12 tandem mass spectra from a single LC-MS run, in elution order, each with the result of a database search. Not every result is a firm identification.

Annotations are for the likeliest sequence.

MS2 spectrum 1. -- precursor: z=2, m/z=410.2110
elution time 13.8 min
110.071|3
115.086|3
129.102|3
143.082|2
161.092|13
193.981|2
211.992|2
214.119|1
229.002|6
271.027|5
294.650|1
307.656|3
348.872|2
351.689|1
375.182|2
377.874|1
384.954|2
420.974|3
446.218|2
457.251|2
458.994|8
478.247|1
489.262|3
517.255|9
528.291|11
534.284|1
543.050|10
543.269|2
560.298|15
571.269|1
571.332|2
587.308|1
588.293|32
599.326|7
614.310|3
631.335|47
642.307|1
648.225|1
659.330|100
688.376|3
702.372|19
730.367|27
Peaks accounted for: 161.092 = y2 +AA | 375.182 = b3 +RM(ox)A | 446.218 = b4 +A | 517.255 = b5 +A | 588.293 = b6 +A | 294.650 = b6++ | 659.330 = b7 +A | 730.367 = b8 +A | 143.082 = y2-H2O | 214.119 = y3-H2O | 571.269 = b6-NH3 | 642.307 = b7-NH3 | 489.262 = a5 | 560.298 = a6 | 631.335 = a7 | 702.372 = a8
Best match: RM(ox)AAAAAAA (95%)

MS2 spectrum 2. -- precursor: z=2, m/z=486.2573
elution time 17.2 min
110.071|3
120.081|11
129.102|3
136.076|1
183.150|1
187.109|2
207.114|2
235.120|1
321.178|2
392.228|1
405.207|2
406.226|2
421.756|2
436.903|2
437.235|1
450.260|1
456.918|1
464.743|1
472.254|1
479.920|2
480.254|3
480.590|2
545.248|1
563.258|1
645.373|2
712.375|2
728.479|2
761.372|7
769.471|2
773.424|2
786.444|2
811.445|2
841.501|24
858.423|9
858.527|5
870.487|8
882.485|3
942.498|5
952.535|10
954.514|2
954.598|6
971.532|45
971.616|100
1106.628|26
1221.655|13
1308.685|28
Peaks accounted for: -
Best match: none found

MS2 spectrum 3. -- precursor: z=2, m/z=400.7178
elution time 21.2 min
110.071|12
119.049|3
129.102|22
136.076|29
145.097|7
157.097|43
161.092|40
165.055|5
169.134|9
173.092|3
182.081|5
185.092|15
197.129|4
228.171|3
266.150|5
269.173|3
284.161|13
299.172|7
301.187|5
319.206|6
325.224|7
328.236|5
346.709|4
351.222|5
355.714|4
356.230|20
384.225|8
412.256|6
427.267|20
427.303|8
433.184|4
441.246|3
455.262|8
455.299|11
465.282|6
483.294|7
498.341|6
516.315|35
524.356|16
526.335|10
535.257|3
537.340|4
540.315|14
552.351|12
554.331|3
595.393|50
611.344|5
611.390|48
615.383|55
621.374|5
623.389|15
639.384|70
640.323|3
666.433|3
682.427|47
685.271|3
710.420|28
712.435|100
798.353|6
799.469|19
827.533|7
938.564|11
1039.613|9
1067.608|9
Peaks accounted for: -
Best match: unidentified

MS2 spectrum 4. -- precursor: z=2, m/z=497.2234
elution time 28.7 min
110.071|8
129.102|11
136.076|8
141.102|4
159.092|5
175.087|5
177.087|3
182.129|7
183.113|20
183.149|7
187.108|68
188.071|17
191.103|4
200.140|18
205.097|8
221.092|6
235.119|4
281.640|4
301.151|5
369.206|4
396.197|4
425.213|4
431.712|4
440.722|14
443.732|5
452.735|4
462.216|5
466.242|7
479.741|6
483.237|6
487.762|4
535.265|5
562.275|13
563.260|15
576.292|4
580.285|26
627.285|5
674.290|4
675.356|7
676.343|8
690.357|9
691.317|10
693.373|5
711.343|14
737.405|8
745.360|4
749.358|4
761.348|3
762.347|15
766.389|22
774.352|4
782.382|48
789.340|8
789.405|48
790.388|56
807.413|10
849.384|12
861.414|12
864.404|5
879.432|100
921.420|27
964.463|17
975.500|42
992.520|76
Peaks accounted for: 205.097 = y1 +W | 576.292 = y4 +RSQ | 691.317 = y5 +D | 762.347 = y6 +A | 849.384 = y7 +S | 789.340 = b8 | 674.290 = y5-NH3 | 761.348 = a8 | 159.092 = imm(W)
Best match: GSSADRSQW (90%)

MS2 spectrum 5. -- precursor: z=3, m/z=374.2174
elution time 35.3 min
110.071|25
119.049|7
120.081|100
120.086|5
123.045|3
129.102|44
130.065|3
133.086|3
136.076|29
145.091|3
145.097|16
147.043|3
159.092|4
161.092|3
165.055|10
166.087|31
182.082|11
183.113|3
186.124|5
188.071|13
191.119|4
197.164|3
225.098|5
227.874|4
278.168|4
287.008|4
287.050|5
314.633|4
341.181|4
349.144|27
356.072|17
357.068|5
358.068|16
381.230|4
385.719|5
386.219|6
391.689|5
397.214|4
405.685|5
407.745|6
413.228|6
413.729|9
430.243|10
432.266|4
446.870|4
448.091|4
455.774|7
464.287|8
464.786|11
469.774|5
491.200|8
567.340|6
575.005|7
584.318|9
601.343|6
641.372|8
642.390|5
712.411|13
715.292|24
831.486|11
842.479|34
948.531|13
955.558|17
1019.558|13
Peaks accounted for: 166.087 = y1 +F | 397.214 = y7++ | 642.390 = b6 | 386.219 = b7++ +E | 842.479 = b8 +A | 955.558 = b9 +L | 183.113 = b2-NH3 | 413.228 = b8-NH3++ | 469.774 = b9-NH3++ | 120.081 = imm(F)
Best match: KAKKGEEALF (85%)

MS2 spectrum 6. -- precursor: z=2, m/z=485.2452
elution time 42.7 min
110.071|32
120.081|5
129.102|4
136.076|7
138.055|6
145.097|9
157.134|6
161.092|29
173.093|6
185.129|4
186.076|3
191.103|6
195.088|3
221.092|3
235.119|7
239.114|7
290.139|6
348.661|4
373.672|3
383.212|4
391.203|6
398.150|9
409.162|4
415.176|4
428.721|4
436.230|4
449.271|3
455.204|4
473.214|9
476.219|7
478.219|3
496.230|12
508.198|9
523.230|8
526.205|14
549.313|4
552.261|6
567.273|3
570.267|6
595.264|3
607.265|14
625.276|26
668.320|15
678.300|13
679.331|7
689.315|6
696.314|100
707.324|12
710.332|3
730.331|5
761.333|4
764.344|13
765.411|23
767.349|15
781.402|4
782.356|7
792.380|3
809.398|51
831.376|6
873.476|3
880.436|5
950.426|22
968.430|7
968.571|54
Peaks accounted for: 161.092 = y2 +AA | 398.150 = b3 +EMH | 526.205 = b4 +Q | 625.276 = b5 +V | 696.314 = b6 +A | 348.661 = b6++ | 809.398 = b7 +I | 880.436 = b8 +A | 508.198 = b4-H2O | 607.265 = b5-H2O | 678.300 = b6-H2O | 668.320 = a6 | 781.402 = a7 | 157.134 = internal AI-CO | 185.129 = internal AI | 436.230 = internal HQVA | 110.071 = imm(H)
Best match: EMHQVAIAA (90%)
Apparently also in the isolation window: HTAYPHGW [z=2] - 239.114 = b2 | 473.214 = b4 | 496.230 = y4 | 570.267 = b5 | 707.324 = b6 | 730.331 = y6 | 764.344 = b7 | 831.376 = y7

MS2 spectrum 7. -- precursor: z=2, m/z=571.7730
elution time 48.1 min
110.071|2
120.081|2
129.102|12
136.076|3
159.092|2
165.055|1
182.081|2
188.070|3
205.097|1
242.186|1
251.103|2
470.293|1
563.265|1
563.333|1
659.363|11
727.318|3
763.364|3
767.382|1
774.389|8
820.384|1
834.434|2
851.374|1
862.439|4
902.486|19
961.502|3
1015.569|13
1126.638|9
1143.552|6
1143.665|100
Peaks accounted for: 205.097 = y1 +W | 727.318 = y6 | 563.265 = p-NH3++ | 110.071 = imm(H) | 159.092 = imm(W)
Best match: KTWPSSHNW (60%)

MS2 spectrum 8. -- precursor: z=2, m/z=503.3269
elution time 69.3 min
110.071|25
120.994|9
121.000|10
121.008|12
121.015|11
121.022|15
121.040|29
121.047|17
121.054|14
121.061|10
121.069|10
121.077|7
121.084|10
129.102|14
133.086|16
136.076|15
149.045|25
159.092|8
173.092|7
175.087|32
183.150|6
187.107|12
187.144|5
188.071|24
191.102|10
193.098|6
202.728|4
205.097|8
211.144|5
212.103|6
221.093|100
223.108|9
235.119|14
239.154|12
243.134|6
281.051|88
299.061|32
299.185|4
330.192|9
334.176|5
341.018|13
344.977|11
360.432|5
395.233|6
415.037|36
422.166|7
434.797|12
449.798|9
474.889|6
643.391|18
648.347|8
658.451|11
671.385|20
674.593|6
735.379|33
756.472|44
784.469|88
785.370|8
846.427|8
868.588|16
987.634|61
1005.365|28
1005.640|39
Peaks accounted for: 191.102 = y2 +TA | 658.451 = y6 | 868.588 = y8 +PI | 434.797 = y8++ | 235.119 = b2 +HP | 173.092 = y2-H2O | 330.192 = b3-H2O | 449.798 = b8-H2O++ | 1005.640 = p | 110.071 = imm(H)
Best match: HPILKILTA (45%)

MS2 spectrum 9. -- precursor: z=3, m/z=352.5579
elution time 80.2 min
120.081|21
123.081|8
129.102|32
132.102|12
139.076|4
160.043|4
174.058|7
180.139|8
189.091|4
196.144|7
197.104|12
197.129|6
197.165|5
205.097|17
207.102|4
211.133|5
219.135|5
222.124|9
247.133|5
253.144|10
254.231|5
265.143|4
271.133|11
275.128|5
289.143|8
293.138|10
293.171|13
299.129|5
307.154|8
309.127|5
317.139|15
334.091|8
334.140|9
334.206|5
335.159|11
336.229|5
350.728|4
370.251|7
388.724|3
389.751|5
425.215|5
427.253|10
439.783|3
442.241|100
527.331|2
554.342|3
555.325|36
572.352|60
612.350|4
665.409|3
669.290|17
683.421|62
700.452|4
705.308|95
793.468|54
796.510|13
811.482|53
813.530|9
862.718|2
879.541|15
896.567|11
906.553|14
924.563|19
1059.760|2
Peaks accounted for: 132.102 = y1 +I | 442.241 = b4 | 555.325 = b5 +I | 683.421 = b6 +K | 811.482 = b7 +Q | 924.563 = b8 +L | 197.104 = b2-NH3 | 425.215 = b4-NH3 | 665.409 = b6-H2O | 793.468 = b7-H2O | 906.553 = b8-H2O | 527.331 = a5 | 896.567 = a8
Best match: GRIDIKQLI (90%)

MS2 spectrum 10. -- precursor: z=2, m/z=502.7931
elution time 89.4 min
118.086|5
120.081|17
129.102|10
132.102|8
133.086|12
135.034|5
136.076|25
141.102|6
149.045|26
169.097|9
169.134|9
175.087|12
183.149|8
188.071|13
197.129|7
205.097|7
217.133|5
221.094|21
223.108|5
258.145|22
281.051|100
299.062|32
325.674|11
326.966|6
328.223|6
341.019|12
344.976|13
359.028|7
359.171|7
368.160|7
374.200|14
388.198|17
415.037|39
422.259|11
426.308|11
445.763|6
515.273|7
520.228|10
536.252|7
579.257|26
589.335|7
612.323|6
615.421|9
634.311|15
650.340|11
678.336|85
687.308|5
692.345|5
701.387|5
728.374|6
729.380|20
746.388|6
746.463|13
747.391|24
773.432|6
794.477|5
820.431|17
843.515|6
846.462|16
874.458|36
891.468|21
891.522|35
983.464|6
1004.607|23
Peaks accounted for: -
Best match: unassigned

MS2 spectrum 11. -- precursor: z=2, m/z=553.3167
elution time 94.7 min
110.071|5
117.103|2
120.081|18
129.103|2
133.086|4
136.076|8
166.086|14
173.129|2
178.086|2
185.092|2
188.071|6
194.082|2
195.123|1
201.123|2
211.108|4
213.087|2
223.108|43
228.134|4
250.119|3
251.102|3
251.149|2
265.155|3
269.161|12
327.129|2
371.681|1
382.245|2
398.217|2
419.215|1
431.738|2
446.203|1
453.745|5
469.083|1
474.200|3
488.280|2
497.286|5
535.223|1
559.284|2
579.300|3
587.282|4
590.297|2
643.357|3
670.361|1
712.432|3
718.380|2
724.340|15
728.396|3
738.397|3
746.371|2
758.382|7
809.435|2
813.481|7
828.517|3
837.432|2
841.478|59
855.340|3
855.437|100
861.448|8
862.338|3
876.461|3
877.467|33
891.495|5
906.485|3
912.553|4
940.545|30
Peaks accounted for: 166.086 = y1 +F | 265.155 = y2 +V | 891.495 = y7 | 712.432 = b6 | 841.478 = b7 +E | 940.545 = b8 +V | 813.481 = a7 | 912.553 = a8 | 120.081 = imm(F)
Best match: LTLREVEVF (65%)
Apparently also in the isolation window: SYPDNFLHI [z=2] - 251.102 = b2 | 269.161 = y2 | 382.245 = y3 | 643.357 = y5 | 758.382 = y6 | 855.437 = y7

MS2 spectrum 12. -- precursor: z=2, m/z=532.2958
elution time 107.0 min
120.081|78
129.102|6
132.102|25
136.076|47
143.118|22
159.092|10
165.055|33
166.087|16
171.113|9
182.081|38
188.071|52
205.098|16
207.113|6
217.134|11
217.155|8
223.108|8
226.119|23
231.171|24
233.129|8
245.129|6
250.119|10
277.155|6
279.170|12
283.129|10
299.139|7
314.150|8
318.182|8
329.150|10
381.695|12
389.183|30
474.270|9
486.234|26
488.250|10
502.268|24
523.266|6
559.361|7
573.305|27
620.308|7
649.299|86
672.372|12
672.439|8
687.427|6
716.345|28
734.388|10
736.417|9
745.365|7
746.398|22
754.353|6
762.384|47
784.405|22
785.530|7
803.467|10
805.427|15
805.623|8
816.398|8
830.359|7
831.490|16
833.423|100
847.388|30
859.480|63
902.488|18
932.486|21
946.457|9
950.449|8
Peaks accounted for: 132.102 = y1 +I | 231.171 = y2 +V | 803.467 = y7 | 486.234 = b4 | 649.299 = b5 +Y | 762.384 = b6 +L | 833.423 = b7 +A | 932.486 = b8 +V | 816.398 = b7-NH3 | 233.129 = a2 | 734.388 = a6 | 805.427 = a7 | 389.183 = internal YPQ | 502.268 = internal PQYL | 573.305 = internal PQYLA | 672.372 = internal PQYLAV | 136.076 = imm(Y)
Best match: PYPQYLAVI (98%)

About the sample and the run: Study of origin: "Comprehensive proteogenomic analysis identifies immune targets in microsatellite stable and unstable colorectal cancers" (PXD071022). Species: Homo sapiens. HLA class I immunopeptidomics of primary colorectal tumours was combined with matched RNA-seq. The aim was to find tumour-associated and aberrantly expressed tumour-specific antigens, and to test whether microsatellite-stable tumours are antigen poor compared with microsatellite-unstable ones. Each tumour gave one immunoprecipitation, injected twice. Sample conditions: material: primary tumor tissue (colon); clinical group: colorectal adenocarcinoma; extract: HLA class I peptides (W6/32 immunoprecipitation). The analysis was done without digesting the sample with a protease. Analysis was carried out on Orbitrap Ascend.